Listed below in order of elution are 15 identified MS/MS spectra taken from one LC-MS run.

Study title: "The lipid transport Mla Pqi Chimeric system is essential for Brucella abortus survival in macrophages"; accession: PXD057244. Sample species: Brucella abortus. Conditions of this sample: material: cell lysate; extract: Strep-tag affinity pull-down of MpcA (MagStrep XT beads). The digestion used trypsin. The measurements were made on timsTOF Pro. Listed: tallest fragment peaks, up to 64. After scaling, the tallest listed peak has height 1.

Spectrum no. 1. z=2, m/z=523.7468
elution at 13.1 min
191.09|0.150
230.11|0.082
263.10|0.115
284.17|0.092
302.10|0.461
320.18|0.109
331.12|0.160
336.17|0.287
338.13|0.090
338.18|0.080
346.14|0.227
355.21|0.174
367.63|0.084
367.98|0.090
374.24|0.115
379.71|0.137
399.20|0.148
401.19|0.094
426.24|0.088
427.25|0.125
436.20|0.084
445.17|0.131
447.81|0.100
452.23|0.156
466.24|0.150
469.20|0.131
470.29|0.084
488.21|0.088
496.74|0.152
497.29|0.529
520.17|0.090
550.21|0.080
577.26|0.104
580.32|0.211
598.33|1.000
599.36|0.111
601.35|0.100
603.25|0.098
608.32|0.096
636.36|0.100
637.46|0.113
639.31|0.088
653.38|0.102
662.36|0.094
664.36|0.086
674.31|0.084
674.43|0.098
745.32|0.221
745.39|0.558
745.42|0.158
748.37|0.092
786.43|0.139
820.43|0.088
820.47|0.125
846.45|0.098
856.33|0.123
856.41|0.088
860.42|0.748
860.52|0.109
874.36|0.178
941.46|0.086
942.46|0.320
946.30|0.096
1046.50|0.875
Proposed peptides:
* DADFTAAAHK (0.99)
Assignments: 598.33 y6, 860.42 y8, 745.39 y7, 497.29 y5, 302.10 b3, 745.32 b8-H2O, 580.32 y6-H2O, 355.21 y3, 466.24 y9++, 284.17 y2, 426.24 y4, 338.18 y3-NH3, 550.21 b5

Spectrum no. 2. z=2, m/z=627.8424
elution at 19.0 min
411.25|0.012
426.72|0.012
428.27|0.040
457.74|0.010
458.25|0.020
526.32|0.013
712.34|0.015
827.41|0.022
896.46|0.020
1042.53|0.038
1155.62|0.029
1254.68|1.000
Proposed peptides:
* VIEALGEDRPR (0.90)
Assignments: 1254.68 precursor, 428.27 y3, 1042.53 y9, 1155.62 y10, 827.41 b8, 896.46 y8-NH3, 712.34 y6-NH3, 526.32 b5, 411.25 y3-NH3

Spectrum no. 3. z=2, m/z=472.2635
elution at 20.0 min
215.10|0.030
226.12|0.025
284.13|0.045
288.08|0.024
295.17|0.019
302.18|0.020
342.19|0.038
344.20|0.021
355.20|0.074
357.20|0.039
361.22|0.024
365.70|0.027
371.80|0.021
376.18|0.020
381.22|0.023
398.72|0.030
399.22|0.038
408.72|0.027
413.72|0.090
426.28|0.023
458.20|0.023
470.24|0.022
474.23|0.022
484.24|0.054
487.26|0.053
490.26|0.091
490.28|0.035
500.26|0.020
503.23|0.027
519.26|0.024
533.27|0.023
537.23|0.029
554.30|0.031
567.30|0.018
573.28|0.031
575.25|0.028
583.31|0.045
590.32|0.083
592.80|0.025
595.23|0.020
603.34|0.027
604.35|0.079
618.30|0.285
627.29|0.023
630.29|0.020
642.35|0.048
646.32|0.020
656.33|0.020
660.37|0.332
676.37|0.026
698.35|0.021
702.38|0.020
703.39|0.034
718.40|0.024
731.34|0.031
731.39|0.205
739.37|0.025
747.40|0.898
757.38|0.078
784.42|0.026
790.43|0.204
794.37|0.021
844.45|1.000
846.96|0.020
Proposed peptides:
* VPSGLESVR (0.99)
Assignments: 844.45 y8, 747.40 y7, 660.37 y6, 490.26 y4, 413.72 y8-H2O++, 355.20 internal PSGL, 484.24 internal PSGLE, 642.35 y6-H2O, 583.31 b6, 603.34 y5, 361.22 y3, 302.18 y5++

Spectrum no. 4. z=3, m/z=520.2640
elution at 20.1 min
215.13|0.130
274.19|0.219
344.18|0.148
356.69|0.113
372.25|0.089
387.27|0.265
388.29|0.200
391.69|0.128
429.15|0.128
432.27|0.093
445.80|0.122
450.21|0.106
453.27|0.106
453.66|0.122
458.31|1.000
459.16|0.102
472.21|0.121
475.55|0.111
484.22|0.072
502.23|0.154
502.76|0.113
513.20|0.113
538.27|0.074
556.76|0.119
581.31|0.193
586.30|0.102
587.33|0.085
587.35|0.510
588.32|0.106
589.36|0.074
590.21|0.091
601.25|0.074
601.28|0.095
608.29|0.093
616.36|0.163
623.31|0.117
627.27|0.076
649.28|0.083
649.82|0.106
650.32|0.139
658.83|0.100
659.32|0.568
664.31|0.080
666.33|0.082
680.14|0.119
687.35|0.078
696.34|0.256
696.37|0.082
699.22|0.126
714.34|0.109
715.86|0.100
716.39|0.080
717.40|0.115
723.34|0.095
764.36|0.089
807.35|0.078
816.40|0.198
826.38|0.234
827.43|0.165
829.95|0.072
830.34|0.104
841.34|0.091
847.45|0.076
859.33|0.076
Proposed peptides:
* EIAREDEEEAIVR (0.99)
Assignments: 458.31 y4, 587.35 y5, 387.27 y3, 696.34 b6-H2O, 274.19 y2, 581.31 b5-H2O, 827.43 y7-H2O, 650.32 y11-NH3++, 472.21 y8-NH3++, 623.31 y10++, 714.34 b6, 649.82 y11-H2O++, 658.83 y11++, 716.39 y6

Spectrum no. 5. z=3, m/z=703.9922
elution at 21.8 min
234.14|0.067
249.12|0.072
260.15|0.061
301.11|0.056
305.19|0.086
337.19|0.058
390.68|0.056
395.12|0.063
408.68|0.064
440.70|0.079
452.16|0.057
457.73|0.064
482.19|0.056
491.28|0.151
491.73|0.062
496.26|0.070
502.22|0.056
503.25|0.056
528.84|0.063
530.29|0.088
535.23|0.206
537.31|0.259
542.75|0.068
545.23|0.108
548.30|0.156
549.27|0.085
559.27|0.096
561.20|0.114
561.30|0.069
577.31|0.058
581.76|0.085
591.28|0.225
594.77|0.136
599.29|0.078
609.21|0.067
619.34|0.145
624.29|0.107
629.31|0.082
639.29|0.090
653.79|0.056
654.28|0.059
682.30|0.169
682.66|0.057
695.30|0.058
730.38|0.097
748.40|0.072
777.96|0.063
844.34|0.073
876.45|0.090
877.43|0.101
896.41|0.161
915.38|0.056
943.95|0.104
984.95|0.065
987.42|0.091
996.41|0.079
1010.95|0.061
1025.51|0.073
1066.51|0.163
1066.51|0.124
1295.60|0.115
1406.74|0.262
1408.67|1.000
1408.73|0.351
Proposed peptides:
* AAALC[Carbamidomethyl]HSGM[Oxidation]ATFEQAGVSASK (0.90)
Assignments: 535.23 b11-H2O++, 682.30 b13++, 548.30 y6, 491.28 y5, 619.34 y7, 624.29 b6, 730.38 y8-NH3, 876.45 y9, 530.29 y6-H2O, 305.19 y3, 234.14 y2, 1010.95 y20-H2O++, 682.66 precursor-CH4SO+++, 915.38 b9, 503.25 y10-H2O++

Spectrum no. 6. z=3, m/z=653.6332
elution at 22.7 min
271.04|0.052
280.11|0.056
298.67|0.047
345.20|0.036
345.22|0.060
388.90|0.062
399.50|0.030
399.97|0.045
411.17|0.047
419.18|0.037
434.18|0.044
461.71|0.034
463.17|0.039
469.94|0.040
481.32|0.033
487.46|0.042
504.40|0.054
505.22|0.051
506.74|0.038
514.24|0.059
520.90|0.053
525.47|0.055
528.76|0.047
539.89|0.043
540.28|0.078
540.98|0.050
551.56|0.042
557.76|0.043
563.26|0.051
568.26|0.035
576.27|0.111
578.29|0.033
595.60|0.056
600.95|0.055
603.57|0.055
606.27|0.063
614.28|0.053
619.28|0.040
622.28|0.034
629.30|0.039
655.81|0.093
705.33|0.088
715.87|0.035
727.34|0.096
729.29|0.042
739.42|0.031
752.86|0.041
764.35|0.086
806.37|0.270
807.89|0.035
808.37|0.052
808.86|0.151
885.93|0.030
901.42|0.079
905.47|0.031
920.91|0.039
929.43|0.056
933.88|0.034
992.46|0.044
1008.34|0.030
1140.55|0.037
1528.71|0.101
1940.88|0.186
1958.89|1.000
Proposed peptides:
* TGWSGHHGFSVTEAC[Carbamidomethyl]PTK (0.90)
Assignments: 1958.89 precursor, 806.37 y7, 576.27 y5, 727.34 y13-NH3++, 705.33 y6, 764.35 y14++, 929.43 y17++, 600.95 y16+++, 992.46 y9, 920.91 y17-NH3++, 568.26 b11-H2O++, 807.89 y15++

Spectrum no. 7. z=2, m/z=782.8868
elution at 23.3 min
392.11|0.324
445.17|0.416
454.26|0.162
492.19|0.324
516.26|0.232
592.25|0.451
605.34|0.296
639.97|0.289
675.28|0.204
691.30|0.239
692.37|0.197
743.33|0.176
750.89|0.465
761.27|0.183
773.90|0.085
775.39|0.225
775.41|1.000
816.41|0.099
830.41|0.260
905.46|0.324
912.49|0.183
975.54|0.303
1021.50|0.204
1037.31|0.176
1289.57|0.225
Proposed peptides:
* EDM[Oxidation]VVTVSHAGYIK (0.90)
Assignments: 775.41 y7, 750.89 precursor-CH4SO++, 392.11 b3, 975.54 y9, 691.30 b6, 1021.50 b10-CH4SO, 773.90 precursor-H2O++

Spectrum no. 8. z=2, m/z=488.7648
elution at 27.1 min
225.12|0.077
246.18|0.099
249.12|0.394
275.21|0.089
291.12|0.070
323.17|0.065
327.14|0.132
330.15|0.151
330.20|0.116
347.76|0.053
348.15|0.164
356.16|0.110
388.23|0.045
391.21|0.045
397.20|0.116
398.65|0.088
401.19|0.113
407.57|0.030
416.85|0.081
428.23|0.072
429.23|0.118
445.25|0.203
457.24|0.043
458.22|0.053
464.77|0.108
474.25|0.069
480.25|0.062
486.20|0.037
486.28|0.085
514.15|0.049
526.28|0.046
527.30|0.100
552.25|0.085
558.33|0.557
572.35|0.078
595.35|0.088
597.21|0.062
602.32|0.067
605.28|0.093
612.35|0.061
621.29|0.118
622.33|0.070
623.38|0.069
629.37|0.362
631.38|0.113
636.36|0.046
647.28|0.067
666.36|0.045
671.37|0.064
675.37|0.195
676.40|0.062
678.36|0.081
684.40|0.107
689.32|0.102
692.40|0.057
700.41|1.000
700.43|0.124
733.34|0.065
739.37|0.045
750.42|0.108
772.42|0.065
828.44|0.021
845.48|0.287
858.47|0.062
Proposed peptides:
* EFAALGVNR (0.99)
Assignments: 700.41 y7, 558.33 y5, 249.12 a2, 629.37 y6, 445.25 y4, 348.15 b3, 330.15 b3-H2O, 428.23 y4-NH3, 480.25 precursor-NH3++, 612.35 y6-NH3, 388.23 y3

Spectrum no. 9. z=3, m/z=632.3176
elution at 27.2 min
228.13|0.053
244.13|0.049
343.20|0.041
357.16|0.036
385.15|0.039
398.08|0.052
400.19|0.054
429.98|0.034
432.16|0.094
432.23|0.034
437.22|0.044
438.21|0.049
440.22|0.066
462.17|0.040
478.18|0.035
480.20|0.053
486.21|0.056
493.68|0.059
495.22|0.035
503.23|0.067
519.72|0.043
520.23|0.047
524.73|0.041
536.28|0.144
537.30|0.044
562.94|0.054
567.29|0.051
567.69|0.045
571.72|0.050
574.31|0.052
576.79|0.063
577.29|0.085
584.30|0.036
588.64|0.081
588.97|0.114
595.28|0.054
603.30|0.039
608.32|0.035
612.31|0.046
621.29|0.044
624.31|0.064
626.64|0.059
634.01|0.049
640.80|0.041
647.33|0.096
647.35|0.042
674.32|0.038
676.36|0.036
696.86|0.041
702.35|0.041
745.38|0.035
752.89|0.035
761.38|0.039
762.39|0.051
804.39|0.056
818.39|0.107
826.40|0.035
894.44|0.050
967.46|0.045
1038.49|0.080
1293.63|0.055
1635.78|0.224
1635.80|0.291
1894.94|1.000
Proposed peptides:
* MKDQVAASGLDDKVFDR (0.90)
Assignments: 1894.94 precursor, 1635.80 y15, 536.28 y4, 588.97 y16+++ 13C, 818.39 y15++, 647.33 y12++, 588.64 y16+++, 503.23 b4, 626.64 precursor-NH3+++, 486.21 b4-NH3, 1293.63 y12, 567.29 y10-H2O++, 762.39 y6-NH3, 894.44 y7, 437.22 y3, 647.35 y5-NH3, 343.20 internal DKV, 696.86 y13++, 603.30 y11-NH3++, 761.38 y6-H2O, 357.16 b3-H2O

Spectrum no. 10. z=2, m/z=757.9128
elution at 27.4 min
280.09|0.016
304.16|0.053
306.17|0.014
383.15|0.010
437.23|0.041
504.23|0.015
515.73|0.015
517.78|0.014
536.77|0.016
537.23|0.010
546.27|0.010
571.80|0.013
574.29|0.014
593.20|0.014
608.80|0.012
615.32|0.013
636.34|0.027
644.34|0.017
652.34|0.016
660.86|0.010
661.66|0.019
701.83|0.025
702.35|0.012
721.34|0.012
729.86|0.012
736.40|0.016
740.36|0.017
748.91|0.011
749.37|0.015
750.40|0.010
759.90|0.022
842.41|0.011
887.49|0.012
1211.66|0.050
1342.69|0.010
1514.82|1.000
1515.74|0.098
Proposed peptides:
* IATARDELIIDER (0.90)
Assignments: 1514.82 precursor, 304.16 y2, 1211.66 b11, 740.36 b7-NH3, 306.17 b6-NH3++, 615.32 y10++, 887.49 y7, 748.91 precursor-H2O++

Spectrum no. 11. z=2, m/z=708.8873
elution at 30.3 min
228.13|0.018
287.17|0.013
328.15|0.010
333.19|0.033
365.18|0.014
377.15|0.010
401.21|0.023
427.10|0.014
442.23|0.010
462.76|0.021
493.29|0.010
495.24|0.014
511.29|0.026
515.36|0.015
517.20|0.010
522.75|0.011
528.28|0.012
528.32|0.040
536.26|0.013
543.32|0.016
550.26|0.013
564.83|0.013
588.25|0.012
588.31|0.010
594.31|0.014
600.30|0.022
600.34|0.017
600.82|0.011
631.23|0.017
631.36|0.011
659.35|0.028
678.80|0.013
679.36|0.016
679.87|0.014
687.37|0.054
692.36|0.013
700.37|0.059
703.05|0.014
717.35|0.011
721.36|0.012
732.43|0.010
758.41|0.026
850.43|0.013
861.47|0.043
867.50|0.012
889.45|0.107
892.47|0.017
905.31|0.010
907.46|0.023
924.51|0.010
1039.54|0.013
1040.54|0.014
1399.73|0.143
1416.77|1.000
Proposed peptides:
* RPYLEVMPVNAK (0.90)
Assignments: 889.45 b7, 700.37 precursor-NH3++, 528.32 y5, 659.35 b5, 511.29 y5-NH3, 758.41 b6, 600.30 b10++, 631.36 a5

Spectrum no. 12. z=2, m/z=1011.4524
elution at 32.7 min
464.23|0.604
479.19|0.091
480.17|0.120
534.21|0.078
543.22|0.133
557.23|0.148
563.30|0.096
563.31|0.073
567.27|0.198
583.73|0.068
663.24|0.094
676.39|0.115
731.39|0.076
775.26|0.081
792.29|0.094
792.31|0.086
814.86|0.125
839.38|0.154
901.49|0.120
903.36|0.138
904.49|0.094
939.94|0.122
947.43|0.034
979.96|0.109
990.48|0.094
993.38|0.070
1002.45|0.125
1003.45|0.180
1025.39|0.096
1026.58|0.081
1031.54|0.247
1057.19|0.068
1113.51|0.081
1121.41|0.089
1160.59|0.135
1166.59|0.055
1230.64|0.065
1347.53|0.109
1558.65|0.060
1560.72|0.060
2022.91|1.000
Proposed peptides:
* SGWM[Oxidation]ENAAEEPQLVAAM[Oxidation]R (0.90)
Assignments: 464.23 y4, 1002.45 precursor-H2O++, 901.49 y8, 676.39 y6, 563.30 y5, 792.29 b7, 1121.41 b10, 775.26 b7-NH3, 1558.65 b14

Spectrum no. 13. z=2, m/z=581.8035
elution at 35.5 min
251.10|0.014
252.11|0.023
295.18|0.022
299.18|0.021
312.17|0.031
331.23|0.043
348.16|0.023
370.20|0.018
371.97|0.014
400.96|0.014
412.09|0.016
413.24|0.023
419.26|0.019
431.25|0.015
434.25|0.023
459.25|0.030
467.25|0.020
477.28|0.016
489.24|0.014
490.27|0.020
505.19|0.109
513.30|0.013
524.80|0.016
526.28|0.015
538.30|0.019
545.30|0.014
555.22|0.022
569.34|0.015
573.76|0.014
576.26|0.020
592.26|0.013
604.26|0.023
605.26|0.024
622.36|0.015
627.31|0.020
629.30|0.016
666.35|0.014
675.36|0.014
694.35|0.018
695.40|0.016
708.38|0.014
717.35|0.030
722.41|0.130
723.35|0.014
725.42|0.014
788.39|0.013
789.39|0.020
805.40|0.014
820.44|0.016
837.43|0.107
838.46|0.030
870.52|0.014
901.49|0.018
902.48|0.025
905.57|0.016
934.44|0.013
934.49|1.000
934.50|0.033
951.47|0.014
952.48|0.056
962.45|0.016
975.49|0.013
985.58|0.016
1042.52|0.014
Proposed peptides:
* DLPDYEVLAK (0.99)
Assignments: 934.49 y8, 722.41 y6, 505.19 internal PDYE, 837.43 y7, 331.23 y3, 604.26 b5, 489.24 internal LPDY

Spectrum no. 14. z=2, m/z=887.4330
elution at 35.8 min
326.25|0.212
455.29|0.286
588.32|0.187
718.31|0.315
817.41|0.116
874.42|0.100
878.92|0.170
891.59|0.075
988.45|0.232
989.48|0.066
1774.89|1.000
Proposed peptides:
* LLLDMAENGETFHQR (0.90)
Assignments: 455.29 b4, 988.45 y8, 878.92 precursor-NH3++, 817.41 y6, 874.42 y7

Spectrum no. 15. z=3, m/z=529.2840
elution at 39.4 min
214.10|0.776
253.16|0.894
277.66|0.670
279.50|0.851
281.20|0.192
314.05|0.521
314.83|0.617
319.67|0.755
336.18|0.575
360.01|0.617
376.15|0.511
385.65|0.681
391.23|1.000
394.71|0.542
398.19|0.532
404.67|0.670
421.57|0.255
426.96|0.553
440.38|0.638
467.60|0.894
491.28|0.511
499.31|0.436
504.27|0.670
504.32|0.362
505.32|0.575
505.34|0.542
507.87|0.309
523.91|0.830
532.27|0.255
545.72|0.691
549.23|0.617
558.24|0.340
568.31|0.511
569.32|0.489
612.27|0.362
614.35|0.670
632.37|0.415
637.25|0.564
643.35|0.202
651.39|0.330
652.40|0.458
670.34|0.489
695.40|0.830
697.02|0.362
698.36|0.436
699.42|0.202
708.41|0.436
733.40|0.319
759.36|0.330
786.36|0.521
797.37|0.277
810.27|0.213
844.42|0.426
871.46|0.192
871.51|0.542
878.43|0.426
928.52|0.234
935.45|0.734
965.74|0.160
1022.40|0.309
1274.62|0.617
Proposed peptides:
* IKADGTEYGFLPFK (0.90)
Assignments: 391.23 y3, 935.45 b9, 1274.62 b12-H2O, 568.31 b6-H2O, 708.41 y6, 878.43 b8, 504.32 y4, 651.39 y5, 871.46 y7